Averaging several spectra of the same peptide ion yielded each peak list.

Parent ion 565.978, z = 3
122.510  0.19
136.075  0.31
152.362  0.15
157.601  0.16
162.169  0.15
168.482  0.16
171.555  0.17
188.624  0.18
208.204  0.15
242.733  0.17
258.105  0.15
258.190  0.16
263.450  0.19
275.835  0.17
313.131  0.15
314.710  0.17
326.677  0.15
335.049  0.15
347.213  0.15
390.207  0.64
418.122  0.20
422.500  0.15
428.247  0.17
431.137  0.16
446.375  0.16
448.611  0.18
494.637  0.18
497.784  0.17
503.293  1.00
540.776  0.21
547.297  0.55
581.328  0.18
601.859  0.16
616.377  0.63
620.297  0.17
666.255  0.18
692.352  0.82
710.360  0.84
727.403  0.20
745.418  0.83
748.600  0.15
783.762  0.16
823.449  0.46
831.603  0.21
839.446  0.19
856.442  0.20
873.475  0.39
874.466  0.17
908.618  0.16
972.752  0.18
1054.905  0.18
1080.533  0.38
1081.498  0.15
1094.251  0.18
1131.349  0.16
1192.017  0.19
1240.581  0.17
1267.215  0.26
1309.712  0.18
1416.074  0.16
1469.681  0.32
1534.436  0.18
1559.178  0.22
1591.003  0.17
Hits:
1) (itraq4)-LW(ox)SYLQELLQSR (0.99)
Monoisotopic mass: 1694.9114 Da
Assigned peaks:
136.075 → immonium Y
258.105 → int. QE
258.190 → b1
390.207 → y3
503.293 → y4
547.297 → b3
616.377 → y5
692.352 → b4-H2O
710.360 → b4
727.403 → y6-H2O
745.418 → y6
823.449 → b5
856.442 → y7-NH3
873.475 → y7
874.466 → y7+i
1080.533 → b7

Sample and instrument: Source species: Plasmodium falciparum. These are HCD spectra.